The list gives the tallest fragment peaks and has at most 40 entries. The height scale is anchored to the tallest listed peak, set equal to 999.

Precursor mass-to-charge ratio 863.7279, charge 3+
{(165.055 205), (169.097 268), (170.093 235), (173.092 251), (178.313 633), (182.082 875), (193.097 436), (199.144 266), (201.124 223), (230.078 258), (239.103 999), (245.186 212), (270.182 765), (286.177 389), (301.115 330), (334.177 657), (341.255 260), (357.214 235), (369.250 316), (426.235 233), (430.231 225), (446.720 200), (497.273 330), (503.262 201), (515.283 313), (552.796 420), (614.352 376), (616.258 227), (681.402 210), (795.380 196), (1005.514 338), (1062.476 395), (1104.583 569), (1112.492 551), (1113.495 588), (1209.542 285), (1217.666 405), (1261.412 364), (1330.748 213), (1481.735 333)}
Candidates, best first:
#1 TALASAVDAM[Oxidation]DFINDATDVNDALGY, 0.90
Mods: oxidation on M10 | Chemical formula: C110H169N27O43S | Theoretical neutral mass: 2588.1588 Da | Precursor mass error: +1.2 ppm | Share of listed intensity explained: 38% | Cleavages seen: 9 of 24 | From protein: Collagen alpha-1(VI) chain (COL6A1, P12109) | Observed mass: 2588.162 Da | Order not shown by the fragments: T1-A2, S5-A6, D8-D11, I13-L23
Labelled peaks:
182.08,y1
239.10,y2
173.09,b2
286.18,b3
357.21,b4
515.28,b6
614.35,b7
1062.48,b11
1209.54,b12
334.18,y3-H2O
426.24,b5-H2O
497.27,b6-H2O
301.12,int NDA

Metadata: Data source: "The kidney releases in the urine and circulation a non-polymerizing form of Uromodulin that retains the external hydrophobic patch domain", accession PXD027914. Sample origin: Homo sapiens. The sample: method: Orbitrap Fusion Lumos, chymotrypsin digest, EThcD. Peptides were produced with chymotrypsin as the protease. The spectra were recorded with HCD fragmentation.